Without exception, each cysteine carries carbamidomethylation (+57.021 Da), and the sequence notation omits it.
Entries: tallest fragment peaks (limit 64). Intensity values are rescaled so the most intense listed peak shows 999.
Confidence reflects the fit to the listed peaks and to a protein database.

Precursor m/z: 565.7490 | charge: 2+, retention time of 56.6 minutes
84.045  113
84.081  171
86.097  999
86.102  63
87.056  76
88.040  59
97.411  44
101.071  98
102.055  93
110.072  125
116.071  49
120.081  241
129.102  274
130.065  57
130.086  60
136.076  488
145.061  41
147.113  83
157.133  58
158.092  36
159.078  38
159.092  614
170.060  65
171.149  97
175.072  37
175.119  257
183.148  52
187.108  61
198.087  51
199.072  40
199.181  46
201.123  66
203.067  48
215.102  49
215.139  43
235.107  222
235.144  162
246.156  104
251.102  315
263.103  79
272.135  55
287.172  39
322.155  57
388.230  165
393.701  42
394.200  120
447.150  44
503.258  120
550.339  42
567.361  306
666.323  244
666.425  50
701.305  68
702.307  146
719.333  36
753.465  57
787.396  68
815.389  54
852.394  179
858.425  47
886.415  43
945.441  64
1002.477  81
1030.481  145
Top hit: DYWYDVNR, 99%
PTMs: none; Elemental formula: C52H67N13O16; Monoisotopic mass: 1129.4829 Da; Matched intensity: 33%; Backbone bonds with an ion: 5 of 7; Precursor neutral mass: 1129.483 Da; Residues the ladder does not order: D1-Y2, V6-N7
Fragment matches: 87.056 is imm(N), 88.040 is a1, 136.076 is imm(Y), 158.092 is y1-NH3, 159.092 is imm(W), 175.119 is y1, 251.102 is a2, 272.135 is y2-NH3, 388.230 is y3, 503.258 is y4, 666.323 is y5, 852.394 is y6

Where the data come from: Proteolysis: trypsin. Note that the data were acquired on Q Exactive with HCD fragmentation.